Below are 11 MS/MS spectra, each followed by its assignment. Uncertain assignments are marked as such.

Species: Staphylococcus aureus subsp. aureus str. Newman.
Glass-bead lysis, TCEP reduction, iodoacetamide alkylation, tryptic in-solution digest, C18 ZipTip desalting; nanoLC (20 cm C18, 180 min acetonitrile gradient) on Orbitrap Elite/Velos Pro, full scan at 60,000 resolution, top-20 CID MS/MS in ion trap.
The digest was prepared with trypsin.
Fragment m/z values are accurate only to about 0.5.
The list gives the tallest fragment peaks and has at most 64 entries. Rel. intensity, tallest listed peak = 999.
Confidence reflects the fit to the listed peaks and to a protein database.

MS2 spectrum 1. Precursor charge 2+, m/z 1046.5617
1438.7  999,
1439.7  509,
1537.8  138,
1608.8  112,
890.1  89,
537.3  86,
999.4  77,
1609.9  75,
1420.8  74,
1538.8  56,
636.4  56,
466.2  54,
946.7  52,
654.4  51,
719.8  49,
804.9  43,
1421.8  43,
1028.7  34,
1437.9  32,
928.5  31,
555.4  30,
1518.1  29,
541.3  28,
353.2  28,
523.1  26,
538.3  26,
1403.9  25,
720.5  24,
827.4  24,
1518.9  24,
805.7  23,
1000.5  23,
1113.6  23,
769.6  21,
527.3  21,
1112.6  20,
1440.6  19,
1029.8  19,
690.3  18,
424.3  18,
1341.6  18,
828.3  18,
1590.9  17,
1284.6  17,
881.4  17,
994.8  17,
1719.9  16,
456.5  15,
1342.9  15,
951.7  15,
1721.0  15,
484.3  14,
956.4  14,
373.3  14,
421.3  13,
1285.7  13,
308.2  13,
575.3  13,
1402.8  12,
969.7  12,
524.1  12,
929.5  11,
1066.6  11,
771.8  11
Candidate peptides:
  SLLGIAVPTQIATHDSDFAK(+8.01) - high, 99%
Chemical formula: C87[13C]6H150N22[15N]2O30 | Intensity explained: 85% | Bond coverage: 11 of 19 | Neutral mass: 2091.109 Da
Marked peaks:
353.2	b4-H2O
373.3	y3
466.2	b5-H2O
527.3	a6
537.3	b6-H2O
538.3	b6-H2O isotope
555.4	b6
575.3	y5
636.4	b7-H2O
654.4	b7
690.3	y6
719.8	y13 2+
769.6	y14 2+
804.9	y15 2+
827.4	y7
890.1	y17 2+
928.5	y8
929.5	y8 isotope
946.7	y18 2+
999.4	y9
1000.5	y9 isotope
1402.8	b14
1420.8	y13-H2O
1421.8	y13-H2O isotope
1438.7	y13
1439.7	y13 isotope
1518.1	b15
1518.9	b15 isotope
1537.8	y14
1538.8	y14 isotope
1590.9	y15-H2O
1608.8	y15
1609.9	y15 isotope
1719.9	b17
1721.0	b17 isotope

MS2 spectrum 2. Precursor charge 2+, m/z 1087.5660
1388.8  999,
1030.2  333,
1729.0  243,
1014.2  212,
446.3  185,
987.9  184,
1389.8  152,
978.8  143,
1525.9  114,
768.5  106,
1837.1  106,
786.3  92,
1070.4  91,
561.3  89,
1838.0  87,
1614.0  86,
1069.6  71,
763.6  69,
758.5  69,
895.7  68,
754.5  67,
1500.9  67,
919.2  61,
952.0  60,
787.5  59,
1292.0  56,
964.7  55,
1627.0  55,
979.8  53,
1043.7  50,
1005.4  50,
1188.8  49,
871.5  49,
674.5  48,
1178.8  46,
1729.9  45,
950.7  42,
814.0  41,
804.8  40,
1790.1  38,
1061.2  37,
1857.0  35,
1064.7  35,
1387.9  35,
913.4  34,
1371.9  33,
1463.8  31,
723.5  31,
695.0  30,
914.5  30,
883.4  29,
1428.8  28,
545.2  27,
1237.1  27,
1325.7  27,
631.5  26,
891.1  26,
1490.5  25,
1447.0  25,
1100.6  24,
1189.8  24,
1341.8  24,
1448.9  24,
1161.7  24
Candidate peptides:
  DGVIYTHPINNYILN(+0.98)GITR - high, 99%
Chemical formula: C98H152N26O30 | Intensity explained: 62% | Bond coverage: 13 of 18 | Source protein: D-alanine aminotransferase (dat, P63511) | Position in protein: 189-207 | Species: Staphylococcus aureus | Neutral mass: 2173.117 Da
Marked peaks:
446.3	y4
561.3	y5
631.5	b6-H2O
674.5	y6
758.5	a7
763.6	y13 2+
768.5	b7-H2O
786.3	b7
814.0	y14 2+
883.4	b8
895.7	y15 2+
950.7	y8
1030.2	y18 2+
1064.7	y9
1161.7	y10-NH3
1178.8	y10
1292.0	y11
1371.9	y12-NH3
1387.9	b12
1388.8	y12
1389.8	y12 isotope
1500.9	b13
1525.9	y13
1614.0	b14
1627.0	y14
1729.0	b15
1729.9	b15 isotope
1790.1	y15

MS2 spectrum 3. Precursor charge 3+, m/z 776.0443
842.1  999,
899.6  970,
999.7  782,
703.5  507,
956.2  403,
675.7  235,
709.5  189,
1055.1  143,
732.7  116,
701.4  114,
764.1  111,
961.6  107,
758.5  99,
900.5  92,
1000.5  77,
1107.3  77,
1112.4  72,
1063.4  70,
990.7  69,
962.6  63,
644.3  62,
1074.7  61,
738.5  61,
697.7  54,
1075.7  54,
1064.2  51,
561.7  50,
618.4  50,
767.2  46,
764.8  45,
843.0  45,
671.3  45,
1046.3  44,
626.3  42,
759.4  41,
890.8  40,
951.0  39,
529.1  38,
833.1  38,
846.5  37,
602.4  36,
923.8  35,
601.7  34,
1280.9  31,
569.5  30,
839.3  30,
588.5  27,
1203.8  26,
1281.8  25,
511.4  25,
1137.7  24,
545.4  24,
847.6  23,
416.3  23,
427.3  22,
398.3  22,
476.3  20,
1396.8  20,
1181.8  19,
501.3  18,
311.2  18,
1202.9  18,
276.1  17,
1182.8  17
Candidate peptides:
  LSQSLDPSTLFHLTDNEAGDR(+10.01) - fairly high, 90%
Chemical formula: C92[13C]6H154N24[15N]4O37 | Intensity explained: 63% | Bond coverage: 9 of 20 | Source protein: isochorismate synthase (NWMN_0912, A0A0H3KFK7) | Position in protein: 31-51 | Species: Staphylococcus aureus | Neutral mass: 2325.111 Da
Marked peaks:
398.3	b4-H2O
416.3	b4
511.4	b5-H2O
569.5	y10 2+
626.3	b6-H2O
644.3	b6
671.3	y6
703.5	y19-H2O 3+
709.5	y19 3+
842.1	y15 2+
899.6	y16 2+
956.2	y17 2+
999.7	y18 2+
1000.5	y9
1107.3	y20 2+
1137.7	y10

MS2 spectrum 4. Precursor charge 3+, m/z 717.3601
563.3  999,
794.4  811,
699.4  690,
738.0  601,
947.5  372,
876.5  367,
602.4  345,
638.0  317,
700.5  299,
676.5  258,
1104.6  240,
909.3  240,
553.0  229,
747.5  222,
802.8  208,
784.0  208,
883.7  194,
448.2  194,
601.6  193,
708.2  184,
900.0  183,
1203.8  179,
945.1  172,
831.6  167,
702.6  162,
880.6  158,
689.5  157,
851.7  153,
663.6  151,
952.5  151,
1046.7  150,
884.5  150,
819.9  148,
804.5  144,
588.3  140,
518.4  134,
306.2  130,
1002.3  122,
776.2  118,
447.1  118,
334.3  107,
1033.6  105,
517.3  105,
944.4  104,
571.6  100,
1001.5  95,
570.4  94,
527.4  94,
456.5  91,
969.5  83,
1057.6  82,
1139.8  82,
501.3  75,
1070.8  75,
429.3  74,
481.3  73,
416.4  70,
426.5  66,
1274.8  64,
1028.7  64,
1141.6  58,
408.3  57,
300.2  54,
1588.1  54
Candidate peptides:
  (+57.02)-YIIAEALSDAVAEALDWDK - low, 60%
  anything else - low, 40%
Neutral mass: 2149.058 Da
Marked peaks:
306.2	a2
334.3	b2
416.4	b7 2+
429.3	b3-H2O
448.2	y3
517.3	b9 2+
518.4	b4
553.0	b10 2+
563.3	y4
602.4	b11 2+
638.0	b12 2+
676.5	y5
702.6	b13 2+
738.0	b14 2+
747.5	y6
794.4	b15 2+
831.6	b7
876.5	y7
909.3	y17 2+
945.1	b17 2+
947.5	y8
1028.7	y9-H2O
1033.6	b9
1046.7	y9
1104.6	b10
1203.8	b11
1274.8	b12
1588.1	b15

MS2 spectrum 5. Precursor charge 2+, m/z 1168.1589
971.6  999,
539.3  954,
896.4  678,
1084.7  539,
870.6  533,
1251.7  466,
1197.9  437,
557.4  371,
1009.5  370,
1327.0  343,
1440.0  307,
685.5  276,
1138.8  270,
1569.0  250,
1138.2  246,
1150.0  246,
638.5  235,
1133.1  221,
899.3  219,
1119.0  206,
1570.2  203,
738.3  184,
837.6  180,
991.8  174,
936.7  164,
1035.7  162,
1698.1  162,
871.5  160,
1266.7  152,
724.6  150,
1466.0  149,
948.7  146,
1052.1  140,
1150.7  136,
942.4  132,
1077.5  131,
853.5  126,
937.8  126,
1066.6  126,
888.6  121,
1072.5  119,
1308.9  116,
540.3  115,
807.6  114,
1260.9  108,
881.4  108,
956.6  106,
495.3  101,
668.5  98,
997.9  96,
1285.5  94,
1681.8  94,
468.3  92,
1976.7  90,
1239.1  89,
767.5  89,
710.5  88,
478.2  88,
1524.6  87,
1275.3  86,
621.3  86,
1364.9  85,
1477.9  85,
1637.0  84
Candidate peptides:
  (+26.02)-VLDNAVEELELITGQKPLVTK - fairly high, 90%
Intensity explained: 67% | Bond coverage: 12 of 20 | Source protein: Large ribosomal subunit protein uL5 (rplE, A6QJ80) | Position in protein: 49-69 | Species: Staphylococcus aureus | Neutral mass: 2334.303 Da
Marked peaks:
468.3	b4
539.3	b5
540.3	b5 isotope
557.4	y5
621.3	b6-NH3
638.5	b6
668.5	y6-NH3
685.5	y6
767.5	b7
853.5	y8-NH3
870.6	y8
871.5	y8 isotope
896.4	b8
899.3	y16 2+
971.6	y9
991.8	y18 2+ or b9-H2O
1009.5	b9
1066.6	y10-H2O
1084.7	y10
1138.8	b10
1197.9	y11
1251.7	b11
1308.9	y12-H2O
1327.0	y12
1364.9	b12
1440.0	y13
1466.0	b13
1569.0	y14
1570.2	y14 isotope
1698.1	y15

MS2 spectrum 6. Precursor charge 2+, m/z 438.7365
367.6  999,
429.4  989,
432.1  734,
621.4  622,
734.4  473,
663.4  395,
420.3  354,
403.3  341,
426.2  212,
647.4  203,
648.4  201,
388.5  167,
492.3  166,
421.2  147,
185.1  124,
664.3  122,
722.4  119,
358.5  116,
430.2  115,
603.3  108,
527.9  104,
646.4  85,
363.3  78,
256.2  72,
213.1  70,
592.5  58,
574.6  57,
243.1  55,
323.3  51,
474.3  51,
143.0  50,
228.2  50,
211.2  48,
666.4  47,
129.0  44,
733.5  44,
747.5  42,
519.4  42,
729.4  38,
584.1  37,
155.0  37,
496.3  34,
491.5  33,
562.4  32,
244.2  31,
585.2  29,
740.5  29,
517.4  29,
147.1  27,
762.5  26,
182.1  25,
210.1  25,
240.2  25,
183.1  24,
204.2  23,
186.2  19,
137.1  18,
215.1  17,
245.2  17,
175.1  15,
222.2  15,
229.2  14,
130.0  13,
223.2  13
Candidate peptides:
  AAIEEAHK(+8.01) - high, 99%
Chemical formula: C31[13C]6H61N9[15N]2O13 | Intensity explained: 50% | Bond coverage: 6 of 7 | Source protein: 3-hexulose-6-phosphate synthase (SAV0570, Q99W39) | Position in protein: 94-101 | Species: Staphylococcus aureus | Neutral mass: 875.458 Da
Marked peaks:
137.1	y1-H2O
143.0	b2
228.2	a3
256.2	b3
363.3	y3
367.6	y6 2+
403.3	y7 2+
429.4	parent-H2O 2+
474.3	y4-H2O
492.3	y4
496.3	b5-H2O
603.3	y5-H2O
621.4	y5
722.4	b7
734.4	y6

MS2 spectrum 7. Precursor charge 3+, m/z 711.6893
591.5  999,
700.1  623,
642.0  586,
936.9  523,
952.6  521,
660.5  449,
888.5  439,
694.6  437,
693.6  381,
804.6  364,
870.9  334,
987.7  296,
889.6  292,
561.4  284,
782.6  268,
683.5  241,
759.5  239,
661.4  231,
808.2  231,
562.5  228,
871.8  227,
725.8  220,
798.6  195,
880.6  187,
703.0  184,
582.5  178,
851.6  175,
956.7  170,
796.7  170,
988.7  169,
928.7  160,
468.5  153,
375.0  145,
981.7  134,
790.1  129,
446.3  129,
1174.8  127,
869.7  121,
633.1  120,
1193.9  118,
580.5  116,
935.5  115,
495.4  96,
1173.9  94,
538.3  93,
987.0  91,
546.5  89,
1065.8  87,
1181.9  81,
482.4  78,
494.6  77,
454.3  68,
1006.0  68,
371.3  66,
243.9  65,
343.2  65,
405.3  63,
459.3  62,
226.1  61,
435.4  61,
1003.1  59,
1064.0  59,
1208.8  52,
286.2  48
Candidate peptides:
  NEMYQGQTPQSFNINLLK(+8.01) - medium, 80%
  anything else - very low, 20%
Neutral mass: 2132.046 Da
Marked peaks:
226.1	b2-H2O
243.9	b2
375.0	b3
435.4	y7 2+
495.4	y4
538.3	b4
580.5	b10-H2O 2+
582.5	y10-H2O 2+
591.5	y10 2+
633.1	b11 2+ or y11-H2O 2+
642.0	y11 2+
798.6	y14 2+
851.6	y7-H2O or b7
869.7	y7
952.6	b8
956.7	y8
1181.9	y10

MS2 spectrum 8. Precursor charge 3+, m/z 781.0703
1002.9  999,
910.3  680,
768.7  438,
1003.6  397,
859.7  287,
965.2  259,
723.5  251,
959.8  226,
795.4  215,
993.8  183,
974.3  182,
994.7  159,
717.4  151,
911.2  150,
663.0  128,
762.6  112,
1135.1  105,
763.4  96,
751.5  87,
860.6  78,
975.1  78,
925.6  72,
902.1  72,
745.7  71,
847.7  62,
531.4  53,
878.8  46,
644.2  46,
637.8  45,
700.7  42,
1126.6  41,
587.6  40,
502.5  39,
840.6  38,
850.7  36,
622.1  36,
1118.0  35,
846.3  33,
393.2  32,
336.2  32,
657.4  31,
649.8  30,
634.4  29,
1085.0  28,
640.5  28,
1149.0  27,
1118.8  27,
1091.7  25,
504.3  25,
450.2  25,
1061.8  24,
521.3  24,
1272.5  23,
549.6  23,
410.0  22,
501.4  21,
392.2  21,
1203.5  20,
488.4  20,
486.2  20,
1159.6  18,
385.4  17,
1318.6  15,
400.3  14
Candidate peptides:
  DGYGQTESTLLIGFLKDTPQR isolated at M+2 - high, 99%
Chemical formula: C103H163N27O35 | Intensity explained: 50% | Bond coverage: 7 of 20 | Source protein: Putative long chain fatty acid-CoA ligase VraA (NWMN_2506, A0A0H3KAL4) | Position in protein: 324-344 | Species: Staphylococcus aureus | Neutral mass: 2340.189 Da (M+2 peak)
Marked peaks:
336.2	b3
393.2	b4
400.3	y3
521.3	b5
531.4	y9 2+
723.5	y19 3+ or a7
751.5	y13 2+ or b7
795.4	y14 2+
859.7	y15 2+
910.3	y16 2+
965.2	y17-H2O 2+
974.3	y17 2+
993.8	y18-H2O 2+ or y18-NH3 2+
1002.9	y18 2+
1061.8	y9

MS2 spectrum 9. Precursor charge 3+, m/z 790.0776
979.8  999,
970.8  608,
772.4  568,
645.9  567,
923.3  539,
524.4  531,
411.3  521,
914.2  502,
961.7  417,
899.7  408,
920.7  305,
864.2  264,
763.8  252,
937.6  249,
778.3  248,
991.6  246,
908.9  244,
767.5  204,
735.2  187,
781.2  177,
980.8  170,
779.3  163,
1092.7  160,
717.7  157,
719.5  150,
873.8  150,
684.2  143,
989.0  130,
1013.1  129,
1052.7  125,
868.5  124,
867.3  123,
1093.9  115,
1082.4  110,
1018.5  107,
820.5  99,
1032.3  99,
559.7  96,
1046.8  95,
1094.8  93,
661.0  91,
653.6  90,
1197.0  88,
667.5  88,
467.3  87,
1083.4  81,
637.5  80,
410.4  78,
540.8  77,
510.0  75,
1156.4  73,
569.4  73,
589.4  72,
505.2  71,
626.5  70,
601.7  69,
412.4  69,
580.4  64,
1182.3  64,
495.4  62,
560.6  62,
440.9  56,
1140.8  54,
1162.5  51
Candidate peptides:
  TAMGK(+8.01)EETLSTAQLDFLLPER(+10.01) - low, 60%
  anything else - low, 40%
Neutral mass: 2367.211 Da
Marked peaks:
411.3	y3
412.4	y3 isotope
524.4	y4
626.5	b6
637.5	y5
767.5	y6-NH3
899.7	y7
914.2	b17-H2O 2+
923.3	b17 2+
970.8	b18-H2O 2+
979.8	b18 2+
1092.7	b20 2+
1140.8	y9

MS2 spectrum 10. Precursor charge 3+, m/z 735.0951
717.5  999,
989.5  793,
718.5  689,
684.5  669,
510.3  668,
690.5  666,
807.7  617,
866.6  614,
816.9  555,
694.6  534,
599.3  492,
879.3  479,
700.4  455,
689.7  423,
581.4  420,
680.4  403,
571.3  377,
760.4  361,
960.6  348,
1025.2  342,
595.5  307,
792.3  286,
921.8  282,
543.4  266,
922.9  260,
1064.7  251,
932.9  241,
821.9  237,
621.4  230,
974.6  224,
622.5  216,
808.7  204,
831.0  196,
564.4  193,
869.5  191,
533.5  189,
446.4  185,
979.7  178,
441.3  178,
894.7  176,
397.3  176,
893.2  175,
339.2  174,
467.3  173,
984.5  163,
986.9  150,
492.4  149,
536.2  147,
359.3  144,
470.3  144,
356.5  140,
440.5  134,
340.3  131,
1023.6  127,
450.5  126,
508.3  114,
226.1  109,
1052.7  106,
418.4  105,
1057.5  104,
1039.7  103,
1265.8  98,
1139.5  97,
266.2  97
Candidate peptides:
  MNILVIGANGGVGSLLVQQLAK(+8.01) - high, 99%
Chemical formula: C91[13C]6H171N25[15N]2O28S | Intensity explained: 40% | Bond coverage: 14 of 21 | Source protein: Uncharacterized protein (NWMN_2048, A0A0H3KI18) | Position in protein: 1-22 | Species: Staphylococcus aureus | Neutral mass: 2202.263 Da
Marked peaks:
226.1	y2
339.2	y3
359.3	b3
450.5	y4-NH3
467.3	y4
543.4	a5
571.3	b5
595.5	y5
599.3	b13 2+
684.5	b6
694.6	y6
760.4	y16 2+
807.7	y7
808.7	y7 isotope
816.9	y17 2+
866.6	y18 2+
979.7	y20 2+
989.5	b20 2+
1025.2	b21 2+
1064.7	y10
1265.8	b14-H2O

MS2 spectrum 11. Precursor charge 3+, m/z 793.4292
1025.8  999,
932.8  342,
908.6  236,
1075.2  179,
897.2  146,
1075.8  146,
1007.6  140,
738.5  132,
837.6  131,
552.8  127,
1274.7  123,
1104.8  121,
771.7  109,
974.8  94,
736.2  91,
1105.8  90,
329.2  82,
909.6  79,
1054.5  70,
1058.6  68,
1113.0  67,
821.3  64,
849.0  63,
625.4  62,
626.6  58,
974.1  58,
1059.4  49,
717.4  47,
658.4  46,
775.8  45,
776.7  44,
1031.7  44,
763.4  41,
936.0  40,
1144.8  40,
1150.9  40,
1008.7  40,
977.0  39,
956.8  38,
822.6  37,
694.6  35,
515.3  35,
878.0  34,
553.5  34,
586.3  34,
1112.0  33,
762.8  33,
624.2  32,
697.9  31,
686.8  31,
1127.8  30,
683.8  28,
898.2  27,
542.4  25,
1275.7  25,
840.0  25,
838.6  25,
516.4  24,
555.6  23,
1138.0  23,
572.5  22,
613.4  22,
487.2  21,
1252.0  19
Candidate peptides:
  NDVWANQYK(+8.01)FPVAVIEEVLK(+8.01) - high, 99%
Chemical formula: C99[13C]12H168N22[15N]4O31 | Intensity explained: 68% | Bond coverage: 13 of 19 | Source protein: NADH-dependent flavin oxidoreductase (NWMN_0826, A0A0H3KBS1) | Position in protein: 193-212 | Species: Staphylococcus aureus | Neutral mass: 2377.266 Da
Marked peaks:
329.2	b3
515.3	b4
552.8	y10 2+
586.3	b5
625.4	y5
626.6	y11 2+
694.6	y12 2+
736.2	b12 2+
738.5	y6
771.7	b13 2+
837.6	y7
838.6	y7 isotope
840.0	y14 2+
897.2	y15 2+
908.6	y8
909.6	y8 isotope
932.8	y16 2+
1007.6	y9
1008.7	y9 isotope
1025.8	y17 2+
1075.2	y18 2+
1104.8	y10
1105.8	y10 isotope
1252.0	y11
1274.7	b10
1275.7	b10 isotope